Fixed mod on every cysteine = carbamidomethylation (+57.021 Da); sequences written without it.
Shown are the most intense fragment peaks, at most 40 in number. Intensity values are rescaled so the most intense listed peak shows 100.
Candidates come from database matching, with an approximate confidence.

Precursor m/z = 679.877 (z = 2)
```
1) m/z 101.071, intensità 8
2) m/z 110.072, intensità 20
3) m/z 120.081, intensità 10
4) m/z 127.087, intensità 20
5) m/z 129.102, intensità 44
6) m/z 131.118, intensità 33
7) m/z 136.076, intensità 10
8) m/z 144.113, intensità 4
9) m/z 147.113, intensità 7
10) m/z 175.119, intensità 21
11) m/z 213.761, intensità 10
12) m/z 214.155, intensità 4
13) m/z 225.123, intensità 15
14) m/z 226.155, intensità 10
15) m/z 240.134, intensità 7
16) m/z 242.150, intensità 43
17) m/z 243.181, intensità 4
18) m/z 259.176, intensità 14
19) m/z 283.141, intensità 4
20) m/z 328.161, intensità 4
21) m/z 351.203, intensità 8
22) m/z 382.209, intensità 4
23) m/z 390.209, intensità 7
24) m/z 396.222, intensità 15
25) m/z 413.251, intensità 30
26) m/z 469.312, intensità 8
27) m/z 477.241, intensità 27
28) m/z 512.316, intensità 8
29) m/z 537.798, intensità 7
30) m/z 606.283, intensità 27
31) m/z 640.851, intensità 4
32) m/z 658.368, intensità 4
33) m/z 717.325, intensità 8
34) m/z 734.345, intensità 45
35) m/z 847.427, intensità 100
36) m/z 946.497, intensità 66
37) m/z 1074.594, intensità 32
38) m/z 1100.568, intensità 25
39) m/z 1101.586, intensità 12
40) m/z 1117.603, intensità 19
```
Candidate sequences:
#1 LQK[Carbamyl]VLQESSQR (fairly confident)
Mods: carbamylation on K3 | Molecular formula: C56H99N19O20 | Matched intensity: 62% | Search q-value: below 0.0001 | From protein: Saccharopine dehydrogenase NADP binding domain-containing protein (DPMN_088343, A0A9D4KTX7) | Residues: 47-57 | Species: Dreissena polymorpha | Measured neutral mass: 1357.739 Da | Order not shown by the fragments: L1-Q2, S9-Q10
Peak identities: 101.07 [imm. Q], 175.12 [y1], 214.16 [a2], 225.12 [b2-NH3], 242.15 [b2], 390.21 [y3], 396.22 [b3-NH3], 413.25 [b3], 477.24 [y4], 512.32 [b4], 606.28 [y5], 734.35 [y6], 847.43 [y7], 946.50 [y8], 1100.57 [y9-NH3], 1117.60 [y9]

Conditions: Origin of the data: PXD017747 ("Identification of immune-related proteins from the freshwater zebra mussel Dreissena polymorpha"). The material is from Dreissena polymorpha. The sample was digested using trypsin. Spectrometer: Q Exactive HF.